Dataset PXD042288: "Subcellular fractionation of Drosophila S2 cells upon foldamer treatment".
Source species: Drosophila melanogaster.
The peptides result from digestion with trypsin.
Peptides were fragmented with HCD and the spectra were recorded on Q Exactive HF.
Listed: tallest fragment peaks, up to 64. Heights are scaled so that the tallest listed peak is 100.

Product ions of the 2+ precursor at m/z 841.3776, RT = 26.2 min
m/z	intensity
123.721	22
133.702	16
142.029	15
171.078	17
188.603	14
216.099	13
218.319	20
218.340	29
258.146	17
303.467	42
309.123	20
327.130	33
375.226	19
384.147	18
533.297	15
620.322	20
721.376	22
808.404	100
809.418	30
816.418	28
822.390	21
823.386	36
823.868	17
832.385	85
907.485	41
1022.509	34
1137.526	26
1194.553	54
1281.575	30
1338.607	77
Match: QSQGSGDDVSTSSAVEK
Confidence: 99%
Calculated mass: 1680.7439 Da
Error: -1.9 ppm
Intensity explained: 65%
Bonds covered: 12 of 16
From protein: E1 ubiquitin-activating enzyme (Uba1, Q8T0L3)
Protein positions: 110-126
Species: Drosophila melanogaster
Fragment assignments: 808.404 y8; 832.385 precursor-H2O++; 1338.607 y14; 1194.553 y12; 907.485 y9; 1022.509 y10; 327.130 b3-NH3; 1281.575 y13; 1137.526 y11; 721.376 y7; 620.322 y6; 375.226 y3; 384.147 b4-NH3; 258.146 y2-H2O; 533.297 y5; 216.099 b2